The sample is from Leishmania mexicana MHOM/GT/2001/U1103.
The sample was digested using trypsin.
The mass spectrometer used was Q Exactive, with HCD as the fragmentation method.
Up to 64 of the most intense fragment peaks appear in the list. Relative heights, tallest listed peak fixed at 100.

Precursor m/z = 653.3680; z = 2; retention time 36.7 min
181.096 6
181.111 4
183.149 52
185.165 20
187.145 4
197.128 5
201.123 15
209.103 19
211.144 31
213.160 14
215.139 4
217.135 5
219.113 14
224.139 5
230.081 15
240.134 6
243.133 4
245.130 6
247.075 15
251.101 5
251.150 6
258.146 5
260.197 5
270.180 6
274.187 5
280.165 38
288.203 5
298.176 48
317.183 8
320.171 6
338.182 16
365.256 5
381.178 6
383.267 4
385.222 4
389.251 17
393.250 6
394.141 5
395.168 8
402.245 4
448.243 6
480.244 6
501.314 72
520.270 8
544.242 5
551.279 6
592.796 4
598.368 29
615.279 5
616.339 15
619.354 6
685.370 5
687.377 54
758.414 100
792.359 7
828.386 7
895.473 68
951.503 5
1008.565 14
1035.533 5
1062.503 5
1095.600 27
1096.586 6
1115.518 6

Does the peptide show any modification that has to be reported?
None to report.

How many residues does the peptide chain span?
Peptide length = 12 residues.

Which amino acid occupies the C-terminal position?
The residue is arginine (R).

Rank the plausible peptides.
PLSLHAADVQVR (confidence 0.99)

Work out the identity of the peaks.
  183.15 a2
  201.12 int(LS)
  209.10 int(HA)
  211.14 b2
  251.15 int(LH)
  270.18 a3
  274.19 y2
  280.17 b3-H2O
  298.18 b3
  320.17 int(SLH-H2O)
  338.18 int(SLH)
  385.22 y3-NH3
  393.25 b4-H2O
  395.17 int(HAAD)
  402.25 y3
  448.24 y8++
  501.31 y4
  616.34 y5
  619.35 b6
  687.38 y6
  758.41 y7
  895.47 y8
  1008.57 y9
  1095.60 y10

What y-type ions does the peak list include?
y2, y3, y4, y5, y6, y7, y8, y9 and y10.

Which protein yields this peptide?
Uncharacterized protein (LMXM_14_0260, E9APL9), residues 25 to 36.